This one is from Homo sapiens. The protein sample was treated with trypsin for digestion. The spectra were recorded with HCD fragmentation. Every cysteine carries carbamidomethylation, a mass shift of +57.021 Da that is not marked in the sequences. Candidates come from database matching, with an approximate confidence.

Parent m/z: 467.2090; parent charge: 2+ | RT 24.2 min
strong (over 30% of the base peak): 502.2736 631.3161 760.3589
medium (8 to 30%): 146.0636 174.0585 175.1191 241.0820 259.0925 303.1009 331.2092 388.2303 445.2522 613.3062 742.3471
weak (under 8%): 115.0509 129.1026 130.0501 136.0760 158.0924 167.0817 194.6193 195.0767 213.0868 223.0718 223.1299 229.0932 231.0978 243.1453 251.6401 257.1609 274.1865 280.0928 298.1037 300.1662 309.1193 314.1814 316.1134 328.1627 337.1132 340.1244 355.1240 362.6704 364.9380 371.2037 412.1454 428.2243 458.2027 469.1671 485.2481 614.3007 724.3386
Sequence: (ac)-MEEGGGGVR (0.99)
Modifications: acetylation on the N-terminus
Monoisotopic mass: 932.4022 Da
Species: Homo sapiens
Measured neutral mass: 932.403 Da
Order not shown by the fragments: none
Annotation: y1 (175.1191); y2 (274.1865); y3 (331.2092); y4 (388.2303); y4(2+) (194.6193); y5 (445.2522); y5(2+) (223.1299); y6 (502.2736); y6(2+) (251.6401); y7 (631.3161); y8 (760.3589); b1 (174.0585); b2 (303.1009); y1-17 (158.0924); y2-17 (257.1609); y3-17 (314.1814); y4-17 (371.2037); y5-17 (428.2243); y6-17 (485.2481); y7-18 (613.3062); y8-18 (742.3471); a1 (146.0636); prec-18(2+) (458.2027); int GG (115.0509); int GGGG (229.0932); int EE-28 (231.0978); int EE-18 (241.0820); int EE (259.0925); int EEG-18 (298.1037); int EEG (316.1134)